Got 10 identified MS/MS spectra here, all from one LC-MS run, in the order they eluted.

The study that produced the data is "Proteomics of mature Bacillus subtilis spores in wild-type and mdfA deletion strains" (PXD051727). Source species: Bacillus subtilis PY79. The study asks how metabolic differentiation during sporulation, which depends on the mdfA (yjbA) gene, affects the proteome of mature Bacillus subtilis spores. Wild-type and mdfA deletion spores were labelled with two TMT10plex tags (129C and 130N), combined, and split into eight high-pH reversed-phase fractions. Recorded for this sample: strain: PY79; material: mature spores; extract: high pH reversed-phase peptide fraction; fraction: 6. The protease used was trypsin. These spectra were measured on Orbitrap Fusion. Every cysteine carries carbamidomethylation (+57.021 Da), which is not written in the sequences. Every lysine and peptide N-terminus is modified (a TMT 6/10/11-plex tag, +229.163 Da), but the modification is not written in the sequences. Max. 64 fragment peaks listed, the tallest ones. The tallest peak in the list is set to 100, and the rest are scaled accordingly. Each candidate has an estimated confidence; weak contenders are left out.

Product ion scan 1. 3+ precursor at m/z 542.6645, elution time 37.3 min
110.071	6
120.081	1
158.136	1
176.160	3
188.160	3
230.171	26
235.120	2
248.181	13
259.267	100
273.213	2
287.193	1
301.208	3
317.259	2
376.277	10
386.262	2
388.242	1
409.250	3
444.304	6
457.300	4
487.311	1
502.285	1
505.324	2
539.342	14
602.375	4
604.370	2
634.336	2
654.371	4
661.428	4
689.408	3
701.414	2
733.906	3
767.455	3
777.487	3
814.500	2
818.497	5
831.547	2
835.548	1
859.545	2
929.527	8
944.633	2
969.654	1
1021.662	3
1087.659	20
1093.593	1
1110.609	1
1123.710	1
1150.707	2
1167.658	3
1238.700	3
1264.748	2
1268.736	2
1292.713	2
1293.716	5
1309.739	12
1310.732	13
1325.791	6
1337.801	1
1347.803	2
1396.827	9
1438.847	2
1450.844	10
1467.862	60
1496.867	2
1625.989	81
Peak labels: 376.277 y1; 539.342 y2; 654.371 y3; 767.455 y4; 1325.791 y7; 301.208 b1; 388.242 b2; 502.285 b3; 859.545 b4; 1087.659 b6; 273.213 a1; 831.547 a4; 1625.989 precursor; 230.171 cleaved tag
Match: ASNKLDYK
Est. probability: 90%
Competing matches: -
Chemical formula: C65[13C]12H127N14[15N]3O20
Bond coverage: 7 of 7
Neutral mass: 1624.972 Da

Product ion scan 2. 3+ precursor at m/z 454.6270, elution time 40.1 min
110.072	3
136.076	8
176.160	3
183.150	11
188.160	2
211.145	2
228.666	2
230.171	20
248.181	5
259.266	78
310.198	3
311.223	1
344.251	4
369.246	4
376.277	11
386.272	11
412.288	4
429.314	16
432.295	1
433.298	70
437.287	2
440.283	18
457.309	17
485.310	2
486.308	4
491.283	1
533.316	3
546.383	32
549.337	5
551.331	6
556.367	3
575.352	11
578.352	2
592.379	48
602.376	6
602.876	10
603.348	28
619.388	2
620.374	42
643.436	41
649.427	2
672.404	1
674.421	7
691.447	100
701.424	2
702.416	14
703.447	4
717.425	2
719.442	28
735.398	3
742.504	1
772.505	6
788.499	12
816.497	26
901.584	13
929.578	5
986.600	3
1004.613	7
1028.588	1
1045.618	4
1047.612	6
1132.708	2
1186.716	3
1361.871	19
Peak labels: 376.277 y1; 433.298 y2; 546.383 y3; 643.436 y4; 742.504 y5; 386.272 b1; 457.309 b2; 620.374 b3; 719.442 b4; 816.497 b5; 929.578 b6; 986.600 b7; 440.283 b2-NH3; 603.348 b3-NH3; 702.416 b4-NH3; 429.314 a2; 592.379 a3; 691.447 a4; 788.499 a5; 901.584 a6; 1361.871 precursor; 183.150 PI-CO internal; 211.145 PI internal; 136.076 imm Y; 230.171 cleaved tag
Match: RAYVPIGK
Est. probability: 99%
Competing matches: -
Chemical formula: C58[13C]8H110N14[15N]2O14
Bond coverage: 7 of 7
Neutral mass: 1360.859 Da

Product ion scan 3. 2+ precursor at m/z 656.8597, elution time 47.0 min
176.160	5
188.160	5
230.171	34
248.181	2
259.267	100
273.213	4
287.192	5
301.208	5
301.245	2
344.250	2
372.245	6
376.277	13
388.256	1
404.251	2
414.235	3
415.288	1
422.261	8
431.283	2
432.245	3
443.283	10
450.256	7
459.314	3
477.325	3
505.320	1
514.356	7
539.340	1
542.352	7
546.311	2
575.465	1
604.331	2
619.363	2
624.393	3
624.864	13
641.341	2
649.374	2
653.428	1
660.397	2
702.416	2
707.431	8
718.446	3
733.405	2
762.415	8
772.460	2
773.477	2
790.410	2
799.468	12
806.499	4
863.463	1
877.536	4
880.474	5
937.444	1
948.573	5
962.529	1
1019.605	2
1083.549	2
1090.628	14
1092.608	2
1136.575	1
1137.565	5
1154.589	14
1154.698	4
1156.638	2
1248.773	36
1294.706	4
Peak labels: 376.277 y1; 863.463 y5; 287.192 b1; 450.256 b2; 604.331 b4; 790.410 b5; 937.444 b6; 459.314 y2-CH4SO; 702.416 y4-CH4SO; 799.468 y5-CH4SO; 962.529 y6-CH4SO; 422.261 a2; 762.415 a5; 624.864 precursor-CH4SO++; 230.171 cleaved tag
Match: GYPGWM[Oxidation]K
Est. probability: 90%
Competing matches: -
Chemical formula: C56[13C]8H95N11[15N]2O14S
Bond coverage: 5 of 6
Neutral mass: 1311.705 Da

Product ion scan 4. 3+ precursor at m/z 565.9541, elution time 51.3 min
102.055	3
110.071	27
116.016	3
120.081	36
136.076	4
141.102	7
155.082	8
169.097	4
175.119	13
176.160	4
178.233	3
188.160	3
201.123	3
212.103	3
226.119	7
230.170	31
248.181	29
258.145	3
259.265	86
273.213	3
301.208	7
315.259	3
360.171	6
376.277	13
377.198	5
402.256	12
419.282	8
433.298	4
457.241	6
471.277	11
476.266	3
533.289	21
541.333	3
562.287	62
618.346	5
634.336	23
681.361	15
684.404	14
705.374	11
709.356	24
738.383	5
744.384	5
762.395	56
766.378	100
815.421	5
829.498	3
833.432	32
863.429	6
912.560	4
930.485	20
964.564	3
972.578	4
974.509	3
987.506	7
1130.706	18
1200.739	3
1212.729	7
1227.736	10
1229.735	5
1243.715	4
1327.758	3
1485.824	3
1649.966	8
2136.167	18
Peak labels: 175.119 y1; 377.198 y3; 476.266 y4; 533.289 y5; 634.336 y6; 705.374 y7; 762.395 y8; 833.432 y9; 930.485 y10; 987.506 y11; 301.208 b1; 402.256 b2; 562.287 b3; 709.356 b4; 766.378 b5; 863.429 b6; 360.171 y3-NH3; 744.384 y8-H2O; 815.421 y9-H2O; 273.213 a1; 681.361 a4; 738.383 a5; 141.102 PA-CO internal; 155.082 GP internal; 169.097 PA internal; 226.119 GPA internal; 258.145 TGV internal; 120.081 imm F; 230.170 cleaved tag
Match: ATCFGPAGATGVMAR
Est. probability: 99%
Competing matches: -
Chemical formula: C69[13C]4H119N20[15N]O21S2
Bond coverage: 13 of 14
Neutral mass: 1694.840 Da

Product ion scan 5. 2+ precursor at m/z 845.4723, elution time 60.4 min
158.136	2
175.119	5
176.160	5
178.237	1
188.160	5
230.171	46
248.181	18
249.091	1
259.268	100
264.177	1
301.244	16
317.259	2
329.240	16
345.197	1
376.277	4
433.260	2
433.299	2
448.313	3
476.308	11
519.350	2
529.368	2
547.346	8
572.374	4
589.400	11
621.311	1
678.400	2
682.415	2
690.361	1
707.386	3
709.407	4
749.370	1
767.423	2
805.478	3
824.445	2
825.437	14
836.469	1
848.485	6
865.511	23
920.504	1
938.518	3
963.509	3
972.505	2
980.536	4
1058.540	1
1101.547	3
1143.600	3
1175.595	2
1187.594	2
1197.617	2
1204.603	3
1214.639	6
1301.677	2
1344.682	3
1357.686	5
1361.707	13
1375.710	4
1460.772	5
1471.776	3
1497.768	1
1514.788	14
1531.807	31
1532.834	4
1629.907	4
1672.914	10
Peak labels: 175.119 y1; 589.400 y3; 865.511 y5; 433.260 y5++; 980.536 y6; 1143.600 y7; 1214.639 y8; 1361.707 y9; 329.240 b1; 476.308 b2; 547.346 b3; 825.437 b5; 972.505 b6; 1101.547 b7; 572.374 y3-NH3; 848.485 y5-NH3; 963.509 y6-NH3; 1197.617 y8-NH3; 1344.682 y9-NH3; 301.244 a1; 448.313 a2; 519.350 a3; 836.469 precursor-H2O++; 230.171 cleaved tag
Match: VFAYDFEGKR
Est. probability: 99%
Competing matches: -
Chemical formula: C74[13C]8H122N16[15N]2O20
Bond coverage: 8 of 9
Neutral mass: 1688.930 Da

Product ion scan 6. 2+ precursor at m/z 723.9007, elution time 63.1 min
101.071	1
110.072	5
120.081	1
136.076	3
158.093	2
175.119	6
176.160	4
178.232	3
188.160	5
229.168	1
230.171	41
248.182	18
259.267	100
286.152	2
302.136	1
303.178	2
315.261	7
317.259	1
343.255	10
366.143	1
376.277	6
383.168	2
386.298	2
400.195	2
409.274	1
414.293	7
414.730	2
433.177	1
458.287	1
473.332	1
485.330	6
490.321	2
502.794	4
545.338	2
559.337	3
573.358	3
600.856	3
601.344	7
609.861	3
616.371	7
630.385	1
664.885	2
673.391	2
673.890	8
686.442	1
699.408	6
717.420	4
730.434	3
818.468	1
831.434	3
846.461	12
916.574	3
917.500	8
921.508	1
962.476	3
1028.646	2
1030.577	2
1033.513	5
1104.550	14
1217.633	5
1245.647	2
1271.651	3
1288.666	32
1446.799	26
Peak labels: 175.119 y1; 303.178 y2; 601.344 y5; 831.434 y7; 962.476 y8; 1033.513 y9; 1104.550 y10; 343.255 b1; 414.293 b2; 485.330 b3; 616.371 b4; 717.420 b5; 846.461 b6; 917.500 b7; 1030.577 b8; 158.093 y1-NH3; 286.152 y2-NH3; 400.195 y3-NH3; 699.408 b5-H2O; 315.261 a1; 386.298 a2; 818.468 a6; 1446.799 precursor; 302.136 TEA internal; 433.177 AMTE internal; 101.071 imm Q; 230.171 cleaved tag
Match: LAAMTEALNQR
Est. probability: 99%
Competing matches: -
Chemical formula: C58[13C]4H108N17[15N]O19S
Bond coverage: 10 of 10
Neutral mass: 1445.787 Da

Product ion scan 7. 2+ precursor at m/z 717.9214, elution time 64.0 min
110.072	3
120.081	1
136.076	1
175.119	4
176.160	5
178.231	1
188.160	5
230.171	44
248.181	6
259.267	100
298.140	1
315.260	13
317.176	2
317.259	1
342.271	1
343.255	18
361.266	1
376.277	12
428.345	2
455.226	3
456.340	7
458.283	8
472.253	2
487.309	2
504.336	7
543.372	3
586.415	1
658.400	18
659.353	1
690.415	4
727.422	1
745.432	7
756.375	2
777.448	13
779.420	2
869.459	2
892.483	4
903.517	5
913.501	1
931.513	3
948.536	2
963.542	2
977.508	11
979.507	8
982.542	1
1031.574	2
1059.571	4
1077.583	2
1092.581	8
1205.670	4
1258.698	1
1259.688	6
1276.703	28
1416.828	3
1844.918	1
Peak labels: 376.277 y1; 504.336 y2; 690.415 y3; 777.448 y4; 892.483 y5; 979.507 y6; 343.255 b1; 456.340 b2; 543.372 b3; 658.400 b4; 745.432 b5; 931.513 b6; 1059.571 b7; 487.309 y2-NH3; 727.422 b5-H2O; 913.501 b6-H2O; 315.260 a1; 428.345 a2; 903.517 a6; 1031.574 a7; 230.171 cleaved tag
Match: LLSDSWQK
Est. probability: 99%
Competing matches: -
Chemical formula: C60[13C]8H109N13[15N]2O18
Bond coverage: 7 of 7
Neutral mass: 1433.828 Da

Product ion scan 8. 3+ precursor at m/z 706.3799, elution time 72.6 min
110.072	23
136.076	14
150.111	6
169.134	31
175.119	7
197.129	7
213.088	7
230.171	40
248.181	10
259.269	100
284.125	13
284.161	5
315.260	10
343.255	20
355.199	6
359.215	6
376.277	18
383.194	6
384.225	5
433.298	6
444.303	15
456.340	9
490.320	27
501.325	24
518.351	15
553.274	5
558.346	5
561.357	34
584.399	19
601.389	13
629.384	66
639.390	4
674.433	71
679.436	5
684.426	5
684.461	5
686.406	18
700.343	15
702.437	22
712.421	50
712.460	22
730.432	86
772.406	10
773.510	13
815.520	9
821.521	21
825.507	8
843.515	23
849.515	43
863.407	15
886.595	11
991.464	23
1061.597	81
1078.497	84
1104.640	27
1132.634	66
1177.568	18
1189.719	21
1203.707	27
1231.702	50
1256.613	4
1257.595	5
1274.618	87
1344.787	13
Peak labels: 175.119 y1; 553.274 y4; 700.343 y5; 863.407 y6; 991.464 y8; 1078.497 y9; 1177.568 y10; 1274.618 y11; 343.255 b1; 444.303 b2; 501.325 b3; 629.384 b4; 730.432 b5; 843.515 b6; 1256.613 y11-H2O; 1257.595 y11-NH3; 712.421 b5-H2O; 825.507 b6-H2O; 315.260 a1; 601.389 a4; 702.437 a5; 815.520 a6; 284.161 PVS internal; 136.076 imm Y; 230.171 cleaved tag
Match: ITGQTIPVSGAYFNYTR
Est. probability: 99%
Competing matches: -
Chemical formula: C94[13C]4H150N23[15N]O28
Bond coverage: 13 of 16
Neutral mass: 2116.118 Da
Looks chimeric with: ILQQHPDAVLVIAGGK (3+, m/z 706.43): 376.277 y1; 433.298 y2; 456.340 b2; 490.320 y3; 561.357 y4; 584.399 b3; 712.460 b4; 773.510 y6; 849.515 b5; 886.595 y7; 1061.597 b7; 1132.634 b8; 1231.702 b9; 1344.787 b10

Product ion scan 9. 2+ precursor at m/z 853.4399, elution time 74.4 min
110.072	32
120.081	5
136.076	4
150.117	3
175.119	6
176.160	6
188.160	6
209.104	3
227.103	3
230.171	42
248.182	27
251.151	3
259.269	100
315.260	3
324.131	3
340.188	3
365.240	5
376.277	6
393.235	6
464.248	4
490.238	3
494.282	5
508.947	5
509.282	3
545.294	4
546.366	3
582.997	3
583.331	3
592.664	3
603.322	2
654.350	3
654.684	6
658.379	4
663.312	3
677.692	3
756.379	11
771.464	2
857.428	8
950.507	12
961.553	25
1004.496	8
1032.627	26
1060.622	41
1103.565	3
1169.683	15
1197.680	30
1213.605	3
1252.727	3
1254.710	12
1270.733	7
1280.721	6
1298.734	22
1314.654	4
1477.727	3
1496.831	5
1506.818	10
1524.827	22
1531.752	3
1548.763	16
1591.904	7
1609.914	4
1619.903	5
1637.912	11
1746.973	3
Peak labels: 175.119 y1; 490.238 y5; 603.322 y6; 950.507 y9; 393.235 b1; 494.282 b2; 756.379 b4; 857.428 b5; 1004.496 b6; 1103.565 b7; 365.240 a1; 120.081 imm F; 136.076 imm Y; 230.171 cleaved tag
Match: YTFDTFVIGSGNR
Est. probability: 90%
Competing matches: -
Chemical formula: C75[13C]4H117N18[15N]O23
Bond coverage: 8 of 12
Neutral mass: 1704.865 Da

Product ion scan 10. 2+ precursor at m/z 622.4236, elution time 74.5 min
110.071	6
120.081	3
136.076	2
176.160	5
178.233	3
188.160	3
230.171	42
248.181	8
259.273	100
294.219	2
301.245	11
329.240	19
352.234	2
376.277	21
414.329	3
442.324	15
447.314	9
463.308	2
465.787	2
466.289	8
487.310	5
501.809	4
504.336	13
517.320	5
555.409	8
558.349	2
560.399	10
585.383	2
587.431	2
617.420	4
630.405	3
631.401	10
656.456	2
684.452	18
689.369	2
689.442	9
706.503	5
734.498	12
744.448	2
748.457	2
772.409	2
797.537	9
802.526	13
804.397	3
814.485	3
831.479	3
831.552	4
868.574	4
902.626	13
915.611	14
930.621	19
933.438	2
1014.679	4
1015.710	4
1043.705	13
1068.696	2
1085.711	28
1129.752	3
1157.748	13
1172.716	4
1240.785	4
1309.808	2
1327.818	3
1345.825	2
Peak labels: 376.277 y1; 447.314 y2; 560.399 y3; 689.442 y4; 802.526 y5; 915.611 y6; 329.240 b1; 442.324 b2; 555.409 b3; 684.452 b4; 797.537 b5; 868.574 b6; 301.245 a1; 414.329 a2; 656.456 a4; 230.171 cleaved tag
Match: VILEIAK
Est. probability: 95%
Competing matches: -
Chemical formula: C53[13C]8H108N10[15N]2O14
Bond coverage: 6 of 6
Neutral mass: 1242.833 Da
Looks chimeric with: KFPVLNTSIDDKTDEVIQK (5+, m/z 622.17): 504.336 y2; 617.420 y3; 734.498 b2; 831.552 b3; 930.621 b4; 1043.705 b5; 1157.748 b6; 1345.825 b8